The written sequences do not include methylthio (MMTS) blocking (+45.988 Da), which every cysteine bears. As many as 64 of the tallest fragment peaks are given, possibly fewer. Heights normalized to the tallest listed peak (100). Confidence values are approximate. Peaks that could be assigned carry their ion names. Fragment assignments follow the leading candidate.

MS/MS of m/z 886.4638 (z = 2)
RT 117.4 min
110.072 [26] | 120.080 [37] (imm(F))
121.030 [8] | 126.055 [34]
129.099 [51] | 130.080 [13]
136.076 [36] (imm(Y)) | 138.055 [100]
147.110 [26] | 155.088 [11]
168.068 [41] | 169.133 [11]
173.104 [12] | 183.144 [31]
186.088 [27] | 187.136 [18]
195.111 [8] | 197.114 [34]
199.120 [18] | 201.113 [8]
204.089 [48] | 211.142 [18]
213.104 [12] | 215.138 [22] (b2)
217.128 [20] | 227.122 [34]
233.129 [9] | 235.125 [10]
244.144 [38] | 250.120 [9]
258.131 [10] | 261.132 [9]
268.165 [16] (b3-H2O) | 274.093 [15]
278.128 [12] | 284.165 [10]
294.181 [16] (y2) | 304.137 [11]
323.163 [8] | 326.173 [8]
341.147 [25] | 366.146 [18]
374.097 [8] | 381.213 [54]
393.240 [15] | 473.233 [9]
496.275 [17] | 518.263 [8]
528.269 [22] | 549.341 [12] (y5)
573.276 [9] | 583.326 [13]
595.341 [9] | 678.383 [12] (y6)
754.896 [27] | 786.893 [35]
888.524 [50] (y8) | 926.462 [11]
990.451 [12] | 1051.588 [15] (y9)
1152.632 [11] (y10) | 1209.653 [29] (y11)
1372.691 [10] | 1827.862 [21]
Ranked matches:
1. ITANYGTYPIEGVVFK	confident, 99%
Modified residues: none; Molecular formula: C84H126N18O24; Precursor error: -3.5 ppm; Intensity explained: 19%; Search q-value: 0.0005; Observed mass: 1770.913 Da

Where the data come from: Sample species: Campylobacter jejuni subsp. jejuni 81116. The sample: strain: 81116; genome: CP000814; material: cells; extract: periplasmic proteins (osmotic shock, TCA precipitation); medium: BHI with 5% fetal bovine serum; time: 16-18 h; setting: microaerobic, 37 °C. The digest was prepared with trypsin. The mass spectrometer was Q Exactive.